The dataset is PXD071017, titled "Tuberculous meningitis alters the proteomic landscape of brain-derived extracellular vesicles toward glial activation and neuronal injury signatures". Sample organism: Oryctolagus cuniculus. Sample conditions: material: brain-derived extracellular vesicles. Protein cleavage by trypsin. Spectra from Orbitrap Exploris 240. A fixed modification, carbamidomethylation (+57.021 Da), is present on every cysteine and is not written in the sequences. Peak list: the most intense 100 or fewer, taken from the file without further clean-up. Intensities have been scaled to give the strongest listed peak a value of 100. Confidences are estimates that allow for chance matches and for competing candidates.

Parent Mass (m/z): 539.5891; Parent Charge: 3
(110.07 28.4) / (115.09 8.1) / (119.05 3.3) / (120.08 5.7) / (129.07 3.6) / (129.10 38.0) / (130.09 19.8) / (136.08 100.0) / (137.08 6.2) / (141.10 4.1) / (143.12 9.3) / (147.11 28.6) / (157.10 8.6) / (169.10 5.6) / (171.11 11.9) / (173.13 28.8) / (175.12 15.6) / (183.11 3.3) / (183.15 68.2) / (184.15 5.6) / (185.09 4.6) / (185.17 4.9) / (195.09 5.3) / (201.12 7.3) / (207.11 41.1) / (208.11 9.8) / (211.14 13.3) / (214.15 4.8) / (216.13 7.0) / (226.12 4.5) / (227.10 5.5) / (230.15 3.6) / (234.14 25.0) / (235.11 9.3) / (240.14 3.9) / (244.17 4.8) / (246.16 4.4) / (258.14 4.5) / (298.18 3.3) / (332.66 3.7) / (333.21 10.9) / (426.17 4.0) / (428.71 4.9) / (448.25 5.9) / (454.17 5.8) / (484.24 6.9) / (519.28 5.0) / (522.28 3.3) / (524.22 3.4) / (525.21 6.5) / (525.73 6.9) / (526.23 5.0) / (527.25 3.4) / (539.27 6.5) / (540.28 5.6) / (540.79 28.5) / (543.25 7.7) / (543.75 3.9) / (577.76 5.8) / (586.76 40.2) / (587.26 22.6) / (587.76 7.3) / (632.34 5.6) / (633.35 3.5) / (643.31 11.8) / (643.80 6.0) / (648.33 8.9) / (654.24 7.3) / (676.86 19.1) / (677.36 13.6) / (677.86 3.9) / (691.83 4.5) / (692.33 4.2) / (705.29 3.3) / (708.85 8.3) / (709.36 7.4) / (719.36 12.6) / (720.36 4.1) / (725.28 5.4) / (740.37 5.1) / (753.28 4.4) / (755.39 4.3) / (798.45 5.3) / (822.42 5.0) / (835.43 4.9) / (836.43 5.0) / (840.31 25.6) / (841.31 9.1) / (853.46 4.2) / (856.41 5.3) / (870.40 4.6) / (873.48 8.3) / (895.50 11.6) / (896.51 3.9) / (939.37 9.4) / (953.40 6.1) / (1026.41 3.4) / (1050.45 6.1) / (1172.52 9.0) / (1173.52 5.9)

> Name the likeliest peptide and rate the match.
* YAPISGGDHAEADVSK	99%

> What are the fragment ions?
110.07 = immonium H | 129.10 = y(1)-H2O | 130.09 = y(1)-NH3 | 136.08 = immonium Y | 137.08 = immonium Y+i | 141.10 = int(AP-CO) | 147.11 = y(1) | 169.10 = int(AP) | 173.13 = int(IS-CO) | 183.11 = int(IS-H2O) | 183.15 = int(PI-CO) | 184.15 = int(PI-CO)+i | 201.12 = int(IS) | 207.11 = a(2) | 211.14 = int(PI) | 216.13 = y(2)-H2O | 234.14 = y(2) | 235.11 = b(2) | 240.14 = int(ISG-H2O) | 258.14 = int(ISG) | 298.18 = int(PIS) | 333.21 = y(3) | 428.71 = y(8)^2 | 519.28 = y(5) | 527.25 = int(PISGGD) | 543.25 = y(11)^2 | 543.75 = y(11)^2+i | 577.76 = y(12)-H2O^2 | 586.76 = y(12)^2 | 587.26 = y(12)^2+i | 587.76 = y(12)^2+2i | 643.31 = y(13)^2 | 643.80 = y(13)^2+i | 648.33 = y(6) | 691.83 = y(14)^2 | 692.33 = y(14)^2+i | 719.36 = y(7) | 720.36 = y(7)+i | 856.41 = y(8) | 1172.52 = y(12) | 1173.52 = y(12)+i